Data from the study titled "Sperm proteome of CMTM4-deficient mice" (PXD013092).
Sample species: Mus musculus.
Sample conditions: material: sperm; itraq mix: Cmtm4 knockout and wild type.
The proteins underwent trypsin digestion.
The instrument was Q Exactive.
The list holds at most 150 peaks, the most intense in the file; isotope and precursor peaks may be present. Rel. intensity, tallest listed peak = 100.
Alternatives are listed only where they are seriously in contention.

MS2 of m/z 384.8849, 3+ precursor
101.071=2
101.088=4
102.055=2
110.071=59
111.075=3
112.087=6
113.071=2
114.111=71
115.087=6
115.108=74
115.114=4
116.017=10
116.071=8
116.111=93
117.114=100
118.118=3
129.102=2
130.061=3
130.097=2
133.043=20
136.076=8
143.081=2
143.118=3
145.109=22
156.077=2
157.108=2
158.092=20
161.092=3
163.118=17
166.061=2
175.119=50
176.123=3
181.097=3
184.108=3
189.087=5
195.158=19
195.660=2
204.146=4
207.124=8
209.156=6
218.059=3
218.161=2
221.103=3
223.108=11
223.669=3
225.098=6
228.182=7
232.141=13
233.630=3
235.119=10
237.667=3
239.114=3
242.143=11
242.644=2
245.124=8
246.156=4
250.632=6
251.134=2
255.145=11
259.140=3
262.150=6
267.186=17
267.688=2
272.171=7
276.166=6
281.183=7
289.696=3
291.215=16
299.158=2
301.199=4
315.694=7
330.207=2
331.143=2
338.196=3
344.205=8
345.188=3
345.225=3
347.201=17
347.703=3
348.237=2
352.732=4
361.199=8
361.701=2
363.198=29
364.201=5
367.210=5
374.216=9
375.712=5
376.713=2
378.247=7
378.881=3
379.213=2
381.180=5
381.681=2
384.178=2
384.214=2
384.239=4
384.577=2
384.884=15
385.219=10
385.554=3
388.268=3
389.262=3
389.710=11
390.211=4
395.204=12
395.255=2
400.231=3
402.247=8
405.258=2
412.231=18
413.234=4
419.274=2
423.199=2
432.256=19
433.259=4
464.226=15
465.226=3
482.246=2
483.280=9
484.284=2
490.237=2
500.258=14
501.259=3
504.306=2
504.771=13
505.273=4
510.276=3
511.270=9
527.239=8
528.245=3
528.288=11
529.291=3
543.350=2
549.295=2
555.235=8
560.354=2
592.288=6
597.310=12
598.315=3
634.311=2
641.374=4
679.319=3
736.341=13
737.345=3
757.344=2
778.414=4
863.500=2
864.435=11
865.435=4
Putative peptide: (+144.10)-K(+144.10)GSC(+57.02)GLSR
Match confidence: high, 99%
Mass error: +0.4 ppm | Share of listed intensity explained: 47% | Bonds covered: 7 of 7 | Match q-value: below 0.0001
What each peak is:
- 112.087: Imm-R-NH3
- 114.111: reporter
- 115.108: reporter
- 115.114: reporter
- 116.111: reporter
- 117.114: reporter
- 118.118: reporter isotope
- 133.043: Imm-C(cam)
- 145.109: cleaved tag
- 157.108: y1-H2O
- 158.092: y1-NH3
- 175.119: y1
- 176.123: y1 isotope
- 209.156: b1++
- 237.667: b2++
- 245.124: y2-NH3
- 262.150: y2
- 281.183: b3++
- 331.143: int C(+57.02)GL
- 361.199: b4++
- 361.701: b4++ isotope
- 378.881: p-H2O+++
- 379.213: p-H2O+++ isotope
- 384.884: p+++
- 385.219: p+++ isotope
- 385.554: p+++ 2nd isotope
- 389.710: b5++
- 390.211: b5++ isotope
- 432.256: y4
- 433.259: y4 isotope
- 543.350: b3-H2O
- 592.288: y5
- 679.319: y6
- 736.341: y7
- 737.345: y7 isotope
- 778.414: b5